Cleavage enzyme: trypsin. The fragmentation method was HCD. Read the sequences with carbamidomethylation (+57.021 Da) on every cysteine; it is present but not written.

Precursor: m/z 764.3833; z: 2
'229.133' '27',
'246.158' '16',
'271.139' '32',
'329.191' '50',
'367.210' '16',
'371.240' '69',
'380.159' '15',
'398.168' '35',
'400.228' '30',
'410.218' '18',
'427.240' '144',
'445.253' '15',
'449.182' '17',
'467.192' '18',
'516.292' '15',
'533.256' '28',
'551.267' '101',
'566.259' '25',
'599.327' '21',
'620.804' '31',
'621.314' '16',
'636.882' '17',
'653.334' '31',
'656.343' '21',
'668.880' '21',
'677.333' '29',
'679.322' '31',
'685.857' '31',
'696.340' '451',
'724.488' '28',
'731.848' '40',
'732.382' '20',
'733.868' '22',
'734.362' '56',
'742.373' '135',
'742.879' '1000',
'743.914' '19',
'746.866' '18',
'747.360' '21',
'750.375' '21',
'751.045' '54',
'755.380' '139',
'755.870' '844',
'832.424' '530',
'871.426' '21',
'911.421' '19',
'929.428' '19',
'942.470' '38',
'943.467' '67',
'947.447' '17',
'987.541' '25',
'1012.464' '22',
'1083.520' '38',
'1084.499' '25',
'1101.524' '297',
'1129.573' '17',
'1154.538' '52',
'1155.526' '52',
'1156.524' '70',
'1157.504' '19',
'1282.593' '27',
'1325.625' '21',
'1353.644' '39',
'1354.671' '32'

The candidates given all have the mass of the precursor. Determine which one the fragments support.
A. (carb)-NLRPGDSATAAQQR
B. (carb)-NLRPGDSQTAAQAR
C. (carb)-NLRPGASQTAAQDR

Candidate B. Tally of matched b and y ions: 10 for A, 18 for B and 8 for C.

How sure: near certain
Peaks accounted for:
y2 +AR	246.158
y4 +AQ	445.253
y5 +A	516.292
y8 +SQT	832.424
y9 +D	947.447
y11 +PG	1101.524
y11++	551.267
y13++ +LR	685.857
b2 +(carb)-NL	271.139
b3 +R	427.240
b6 +PGD	696.340
b8 +SQ	911.421
b9 +T	1012.464
b10 +A	1083.520
b11 +A	1154.538
b12 +Q	1282.593
b13 +A	1353.644
b13++	677.333
y2-NH3	229.133
y6-H2O	599.327
y9-H2O	929.428
y11-NH3	1084.499
y12-NH3++	620.804
b3-NH3	410.218
b6-NH3	679.322
b10-H2O++	533.256
precursor-H2O++	755.380
precursor-NH3++	755.870